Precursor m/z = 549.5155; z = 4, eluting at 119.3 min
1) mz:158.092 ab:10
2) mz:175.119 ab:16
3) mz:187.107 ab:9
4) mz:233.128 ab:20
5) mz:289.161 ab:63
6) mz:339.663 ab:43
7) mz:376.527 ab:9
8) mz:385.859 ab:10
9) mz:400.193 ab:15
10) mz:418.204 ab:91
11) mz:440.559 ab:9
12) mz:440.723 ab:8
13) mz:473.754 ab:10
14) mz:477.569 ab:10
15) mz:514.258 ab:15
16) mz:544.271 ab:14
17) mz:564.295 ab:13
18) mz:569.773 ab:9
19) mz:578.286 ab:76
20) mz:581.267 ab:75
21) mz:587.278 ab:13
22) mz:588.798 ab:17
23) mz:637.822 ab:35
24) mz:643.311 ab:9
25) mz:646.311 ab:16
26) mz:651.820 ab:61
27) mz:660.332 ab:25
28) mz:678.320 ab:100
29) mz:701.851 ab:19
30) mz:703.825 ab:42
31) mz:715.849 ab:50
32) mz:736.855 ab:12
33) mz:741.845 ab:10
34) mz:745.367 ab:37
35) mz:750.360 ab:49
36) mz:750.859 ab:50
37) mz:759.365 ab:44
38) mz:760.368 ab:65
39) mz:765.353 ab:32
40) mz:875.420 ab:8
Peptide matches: {"VDRTDRHFQFQSPYEGGR": "confident"}
Precursor mass error: +1.1 ppm; Share of listed intensity explained: 70%; Bond coverage: 11 of 17; Source protein: Oleosin 21.2 kDa (At5g40420, Q39165); Location: 7-24; Measured neutral mass: 2194.033 Da
What each peak is: 158.092 [y1-NH3], 175.119 [y1], 187.107 [a2], 289.161 [y3], 339.663 [y6++], 385.859 [b9+++], 400.193 [y4-H2O], 418.204 [y4], 440.723 [b7++], 477.569 [b11+++], 514.258 [b8++], 569.773 [b9-NH3++], 578.286 [b9++], 581.267 [y5], 587.278 [b5], 643.311 [b10-NH3++], 651.820 [b10++], 678.320 [y6], 715.849 [b11++], 750.360 [b12-H2O++], 750.859 [b12-H2O++ M+1], 759.365 [b12++], 765.353 [y7]

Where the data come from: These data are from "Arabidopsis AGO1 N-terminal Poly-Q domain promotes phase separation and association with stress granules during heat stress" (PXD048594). The origin of the sample is Arabidopsis thaliana. Sample conditions: material: seedlings, GFP immunoprecipitate. The protease used was trypsin. MS instrument: Q Exactive Plus.